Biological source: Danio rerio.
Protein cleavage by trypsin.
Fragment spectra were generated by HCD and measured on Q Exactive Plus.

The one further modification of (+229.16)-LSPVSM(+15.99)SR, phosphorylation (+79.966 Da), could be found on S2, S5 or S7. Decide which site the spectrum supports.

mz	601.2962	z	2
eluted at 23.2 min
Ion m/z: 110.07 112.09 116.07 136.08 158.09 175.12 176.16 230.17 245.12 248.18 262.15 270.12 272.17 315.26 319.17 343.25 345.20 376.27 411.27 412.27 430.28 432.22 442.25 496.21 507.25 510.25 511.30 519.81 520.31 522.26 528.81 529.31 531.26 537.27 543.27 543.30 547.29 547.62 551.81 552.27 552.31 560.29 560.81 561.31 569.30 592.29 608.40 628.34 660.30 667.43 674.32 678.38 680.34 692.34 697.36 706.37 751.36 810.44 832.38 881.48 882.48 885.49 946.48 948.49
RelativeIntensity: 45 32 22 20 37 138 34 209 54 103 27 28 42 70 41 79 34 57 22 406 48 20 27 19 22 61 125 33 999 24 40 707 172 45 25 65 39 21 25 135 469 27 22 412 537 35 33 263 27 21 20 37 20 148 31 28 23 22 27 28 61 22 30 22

It is on S2, making the peptide (+229.16)-LS(+79.97)PVSM(+15.99)SR. The ions b2 at 510.25, y6 at 692.34 and b4 at 706.37 fit S2 and not S5. The evidence from b2 at 510.25, y6 at 692.34 and b4 at 706.37 fits S2 and not S7.

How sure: 0.99
Matched peaks: precursor-64(2+) at 569.30; precursor-98(2+) at 552.31; b2-98 at 412.27; y6-64 at 628.34; cleaved tag at 230.17; y6 at 692.34; y1 at 175.12; b1 at 343.25; a1 at 315.26; b2 at 510.25; y2-17 at 245.12; y1-17 at 158.09; a4 at 678.38; precursor-18(2+) at 592.29; b4-98 at 608.40; imm R-17 at 112.09; b4 at 706.37; y2 at 262.15; y4-64 at 432.22; y6-18 at 674.32; y4 at 496.21